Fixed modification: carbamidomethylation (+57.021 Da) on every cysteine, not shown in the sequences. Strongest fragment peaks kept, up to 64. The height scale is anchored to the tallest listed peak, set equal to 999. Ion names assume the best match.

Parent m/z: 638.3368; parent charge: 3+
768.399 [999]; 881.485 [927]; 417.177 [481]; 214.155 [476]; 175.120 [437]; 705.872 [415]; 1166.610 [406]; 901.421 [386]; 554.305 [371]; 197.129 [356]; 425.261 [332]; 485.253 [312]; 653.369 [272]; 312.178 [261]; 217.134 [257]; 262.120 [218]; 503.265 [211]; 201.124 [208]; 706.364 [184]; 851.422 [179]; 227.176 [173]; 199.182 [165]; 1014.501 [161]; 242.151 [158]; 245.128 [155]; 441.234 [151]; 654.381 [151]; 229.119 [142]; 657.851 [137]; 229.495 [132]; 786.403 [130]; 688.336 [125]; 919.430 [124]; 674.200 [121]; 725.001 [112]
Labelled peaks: 175.12 -> y1; 312.18 -> y2; 425.26 -> y3; 554.31 -> y4; 653.37 -> y5; 768.40 -> y6; 881.49 -> y7; 1166.61 -> y10; 705.87 -> y12^2; 242.15 -> b2; 503.27 -> b4; 919.43 -> b8; 485.25 -> b4-H2O; 901.42 -> b8-H2O; 1014.50 -> b9-H2O; 214.16 -> a2; 199.18 -> internal IL-CO; 201.12 -> internal DI-CO; 217.13 -> internal PF-CO; 227.18 -> internal IL; 229.12 -> internal DI; 245.13 -> internal PF; 262.12 -> internal FN; 417.18 -> internal PFGD
Proposed peptide: QLFNPFGDILDVEIHR (confidence 0.99)
Modified residues: none; Precursor error: +2.2 ppm; Intensity explained: 82%; Bond coverage: 11 of 15

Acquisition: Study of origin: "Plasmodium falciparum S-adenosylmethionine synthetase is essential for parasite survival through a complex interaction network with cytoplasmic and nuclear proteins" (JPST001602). Biotin labelling (50 µM); streptavidin bead enrichment; SP3 tryptic digestion; nanoLC on HSS-T3 C18 with a 40-min gradient; Orbitrap Exploris 480 positive-mode DDA Top10; label-free quantification in MaxQuant; three technical replicates. Recorded for this sample: organism: Plasmodium falciparum; strain: NF54; extract: streptavidin pull-down of biotinylated proteins; method: nanoLC-MS/MS Orbitrap Exploris 480 DDA positive mode. Digestion enzyme: trypsin. The spectra were recorded with HCD fragmentation.